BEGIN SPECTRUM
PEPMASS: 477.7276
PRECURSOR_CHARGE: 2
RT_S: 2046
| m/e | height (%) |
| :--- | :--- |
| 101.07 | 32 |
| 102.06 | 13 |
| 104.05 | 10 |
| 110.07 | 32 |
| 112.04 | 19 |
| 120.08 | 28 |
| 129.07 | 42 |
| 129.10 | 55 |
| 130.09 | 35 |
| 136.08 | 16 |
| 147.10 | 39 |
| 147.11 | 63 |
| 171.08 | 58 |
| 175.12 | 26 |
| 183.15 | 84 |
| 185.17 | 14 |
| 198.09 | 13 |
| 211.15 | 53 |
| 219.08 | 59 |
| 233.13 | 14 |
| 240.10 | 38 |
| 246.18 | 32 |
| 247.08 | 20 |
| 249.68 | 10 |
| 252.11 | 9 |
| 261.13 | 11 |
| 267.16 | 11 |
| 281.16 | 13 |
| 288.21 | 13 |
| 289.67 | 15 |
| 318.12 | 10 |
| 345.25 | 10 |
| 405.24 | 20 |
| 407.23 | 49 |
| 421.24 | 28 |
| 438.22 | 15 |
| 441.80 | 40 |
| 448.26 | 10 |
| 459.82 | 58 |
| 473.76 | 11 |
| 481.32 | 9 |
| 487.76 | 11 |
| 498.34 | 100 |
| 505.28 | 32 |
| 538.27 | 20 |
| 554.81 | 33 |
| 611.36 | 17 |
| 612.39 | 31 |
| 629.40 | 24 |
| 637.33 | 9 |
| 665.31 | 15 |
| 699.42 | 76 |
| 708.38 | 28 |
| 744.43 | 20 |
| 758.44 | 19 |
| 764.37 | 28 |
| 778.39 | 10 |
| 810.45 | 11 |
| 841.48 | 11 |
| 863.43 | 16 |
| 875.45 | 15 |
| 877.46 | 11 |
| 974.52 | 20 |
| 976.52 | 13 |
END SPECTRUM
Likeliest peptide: DMAVMPYK
Posterior probability: 0.99
Next best: nothing close
Explained intensity: 23%; Cleavages seen: 5 of 7; Protein match: Iron-sulfur cluster biogenesis chaperone, mitochondrial (SSQ1, Q05931); Residues: 123-130; Organism: Saccharomyces cerevisiae; Precursor neutral mass: 953.441 Da; Stretches of unproven order: D1-M2, P6-Y7
Ion assignments: M immonium 104.05, y_1-H2O 129.10, y_1-NH3 130.09, Y immonium 136.08, y_1 147.11, a_2 219.08, b_2 247.08, y_4-NH3++ 261.13, b_3 318.12, y_3 407.23, y_4 538.27, y_5 637.33, y_6 708.38

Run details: The sample derives from Saccharomyces cerevisiae. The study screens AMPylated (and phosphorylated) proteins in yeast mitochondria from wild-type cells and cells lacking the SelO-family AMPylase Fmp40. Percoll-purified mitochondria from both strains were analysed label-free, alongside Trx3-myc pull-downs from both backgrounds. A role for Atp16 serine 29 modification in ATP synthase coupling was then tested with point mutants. Sample details: material: mitochondria; genotype: wild type; method: Orbitrap Exploris 480, DDA positive mode. Cleavage enzyme: trypsin. Frag. method: HCD.